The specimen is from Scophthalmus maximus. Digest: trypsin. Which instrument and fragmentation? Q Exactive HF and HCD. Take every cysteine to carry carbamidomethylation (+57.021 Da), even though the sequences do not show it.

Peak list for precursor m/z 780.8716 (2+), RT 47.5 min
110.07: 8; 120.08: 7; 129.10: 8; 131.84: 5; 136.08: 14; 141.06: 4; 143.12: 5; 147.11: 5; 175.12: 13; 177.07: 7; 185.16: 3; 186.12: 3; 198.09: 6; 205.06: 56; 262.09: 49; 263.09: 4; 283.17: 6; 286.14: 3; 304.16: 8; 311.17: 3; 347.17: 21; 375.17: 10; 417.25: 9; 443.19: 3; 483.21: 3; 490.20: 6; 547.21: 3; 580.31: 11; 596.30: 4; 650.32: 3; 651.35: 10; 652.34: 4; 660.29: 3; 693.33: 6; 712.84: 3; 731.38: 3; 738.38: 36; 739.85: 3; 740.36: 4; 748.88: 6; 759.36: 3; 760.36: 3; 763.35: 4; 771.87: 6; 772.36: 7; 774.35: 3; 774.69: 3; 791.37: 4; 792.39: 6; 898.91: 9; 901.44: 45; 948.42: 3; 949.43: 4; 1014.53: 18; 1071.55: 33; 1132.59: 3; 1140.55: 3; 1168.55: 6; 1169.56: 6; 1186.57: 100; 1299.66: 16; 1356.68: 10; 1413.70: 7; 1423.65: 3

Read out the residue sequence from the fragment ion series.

The precursor's neutral mass is 1559.729 Da, given m/z 780.8716 and charge 2+.

Take water plus a proton (19.018) as the start and read the y series from the C-terminus:
y1 175.12: +156.10 = R
y2 304.16: +129.04 = E
y3 417.25: +113.09 = L/I
y4 580.31: +163.06 = Y
y5 651.35: +71.04 = A
y6 738.38: +87.03 = S
y7 901.44: +163.06 = Y
y8 1014.53: +113.09 = L/I
y9 1071.55: +57.02 = G
y10 1186.57: +115.02 = a gap consistent with D
y11 1299.66: +113.09 = L/I
y12 1356.68: +57.02 = G
y13 1413.70: +57.02 = G
Delta mass, final y ion to intact peptide (MH+): 147.04 = M(+15.99)

Here is the b series, read from the N-terminus and starting from a proton (1.007):
b2 205.06: +204.05 = possibly G + M(+15.99)
b3 262.09: +57.03 = G
b4 375.17: +113.08 = L/I
b5 490.20: +115.03 = a gap consistent with D

Combined: M(ox)GGL[gap 115.03]GLYSAYLER. These steps give only the mass of each gap. Each L may be isoleucine.

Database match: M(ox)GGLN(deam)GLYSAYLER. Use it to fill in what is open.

115.03 = N(deam) (calculated 115.027)
Its calculated mass is 1559.729 Da, and the precursor gives 1559.729.

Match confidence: 0.99
Assigned peaks: 136.08 -> immonium Y, 141.06 -> b_2-64, 175.12 -> y_1, 177.07 -> a_2, 198.09 -> b_3-64, 205.06 -> b_2, 262.09 -> b_3, 286.14 -> int GLN(deam), 304.16 -> y_2, 311.17 -> b_4-64, 347.17 -> a_4, 375.17 -> b_4, 417.25 -> y_3, 490.20 -> b_5, 580.31 -> y_4, 651.35 -> y_5, 738.38 -> y_6, 748.88 -> parent-64(2+), 759.36 -> b_8-64, 771.87 -> parent-18(2+), 772.36 -> parent-17(2+), 901.44 -> y_7, 1014.53 -> y_8, 1071.55 -> y_9, 1169.56 -> y_10-17, 1186.57 -> y_10, 1299.66 -> y_11, 1356.68 -> y_12, 1413.70 -> y_13